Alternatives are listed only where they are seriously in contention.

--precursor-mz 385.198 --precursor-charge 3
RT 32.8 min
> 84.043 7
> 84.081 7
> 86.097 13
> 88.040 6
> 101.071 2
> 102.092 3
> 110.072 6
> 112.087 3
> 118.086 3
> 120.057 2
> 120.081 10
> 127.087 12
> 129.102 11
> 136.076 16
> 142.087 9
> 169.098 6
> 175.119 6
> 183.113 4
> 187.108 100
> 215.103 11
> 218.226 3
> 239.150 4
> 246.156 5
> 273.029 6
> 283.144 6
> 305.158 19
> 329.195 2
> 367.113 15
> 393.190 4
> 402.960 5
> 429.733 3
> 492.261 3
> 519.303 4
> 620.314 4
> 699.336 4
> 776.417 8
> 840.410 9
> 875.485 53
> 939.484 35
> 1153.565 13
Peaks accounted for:
- 187.11: a2
- 875.49: y7-CH4SO
- 939.48: y7
- 136.08: immonium Y
- 215.10: b2
- 840.41: y6
- 776.42: y6-CH4SO
- 84.04: immonium Q-NH3
- 175.12: y1
- 88.04: a1
- 246.16: y2
- 620.31: y5-CH4SO
- 393.19: y3
- 112.09: immonium R-NH3
- 329.20: y3-CH4SO
- 101.07: immonium Q
ID: DVVRQYM[+15.9949]AR
Confidence: 99%
PTMs: oxidation on M7; Formula: C48H80N16O15S; Calculated monoisotopic mass: 1152.5710 Da; Matched intensity: 61%; Bonds covered: 5 of 8; From protein: LisH domain-containing protein ARMC9 (ARMC9, Q7Z3E5); Precursor neutral mass: 1152.572 Da; Residues whose order the peaks leave open: D1-V2, R4-Y6

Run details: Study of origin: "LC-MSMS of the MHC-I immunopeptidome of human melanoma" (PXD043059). This one is from Homo sapiens. Experimental condition: extract: MHC class I immunoprecipitated peptides. The workflow contained no protease digestion step. Mass spectrometer: orbitrap.